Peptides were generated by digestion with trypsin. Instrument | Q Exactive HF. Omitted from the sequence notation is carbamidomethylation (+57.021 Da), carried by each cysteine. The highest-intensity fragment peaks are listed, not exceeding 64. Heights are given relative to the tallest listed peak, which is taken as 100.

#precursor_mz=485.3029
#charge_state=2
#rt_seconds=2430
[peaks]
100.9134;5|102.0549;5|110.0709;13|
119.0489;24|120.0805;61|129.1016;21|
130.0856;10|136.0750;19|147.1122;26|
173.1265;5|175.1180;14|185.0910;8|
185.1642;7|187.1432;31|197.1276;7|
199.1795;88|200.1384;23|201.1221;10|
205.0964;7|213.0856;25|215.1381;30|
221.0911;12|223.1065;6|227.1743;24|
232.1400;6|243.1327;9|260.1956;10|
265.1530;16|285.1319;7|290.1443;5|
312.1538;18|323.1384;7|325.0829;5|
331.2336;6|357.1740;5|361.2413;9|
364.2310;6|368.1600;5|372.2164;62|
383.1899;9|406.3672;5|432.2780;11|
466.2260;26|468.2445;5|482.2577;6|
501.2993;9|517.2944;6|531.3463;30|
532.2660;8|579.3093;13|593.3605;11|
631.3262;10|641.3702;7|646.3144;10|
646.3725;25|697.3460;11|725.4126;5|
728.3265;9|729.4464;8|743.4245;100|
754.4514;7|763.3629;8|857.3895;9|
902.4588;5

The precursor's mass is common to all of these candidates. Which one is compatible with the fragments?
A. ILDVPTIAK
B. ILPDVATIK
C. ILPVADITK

Answer: B, ILPDVATIK. The matched b and y ions number 6 for A, 9 for B and 6 for C.

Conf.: 99%
What each peak is:
129.1016	y1-H2O
130.0856	y1-NH3
147.1122	y1
199.1795	a2
227.1743	b2
260.1956	y2
312.1538	internal-PDV
361.2413	y3
372.2164	y7++
383.1899	internal-PDVA
432.2780	y4
531.3463	y5
646.3725	y6
725.4126	y7-H2O
743.4245	y7